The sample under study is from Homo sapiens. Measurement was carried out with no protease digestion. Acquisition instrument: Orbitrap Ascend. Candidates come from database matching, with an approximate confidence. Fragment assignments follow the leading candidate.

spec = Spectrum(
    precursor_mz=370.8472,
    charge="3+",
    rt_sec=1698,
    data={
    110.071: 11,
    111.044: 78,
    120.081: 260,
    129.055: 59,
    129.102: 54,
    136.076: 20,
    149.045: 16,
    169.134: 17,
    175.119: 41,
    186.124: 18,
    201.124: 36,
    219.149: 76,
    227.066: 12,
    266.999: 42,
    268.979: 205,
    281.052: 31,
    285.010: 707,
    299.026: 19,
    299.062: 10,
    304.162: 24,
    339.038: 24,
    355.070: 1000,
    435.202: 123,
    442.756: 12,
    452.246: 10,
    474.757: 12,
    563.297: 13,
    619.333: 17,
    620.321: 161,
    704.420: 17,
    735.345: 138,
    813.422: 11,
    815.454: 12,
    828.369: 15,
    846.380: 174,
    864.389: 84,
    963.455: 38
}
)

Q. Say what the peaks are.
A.
  175.12 y1 +R
  304.16 y2 +E
  435.20 y3 +M
  563.30 y4 +K
  620.32 y5 +G
  735.35 y6 +D
  864.39 y7 +E
  963.46 y8 +V
  846.38 y7-H2O
  219.15 a2
  120.08 Imm-F

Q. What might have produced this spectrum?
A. FVEDGKMER (prob. 99%)

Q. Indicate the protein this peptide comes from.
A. AP-2 complex subunit beta (AP2B1, P63010), residues 826 to 834.

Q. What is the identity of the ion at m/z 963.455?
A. The ion y8 accounts for m/z 963.455: the last 8 residues (VEDGKMER), charge 1+.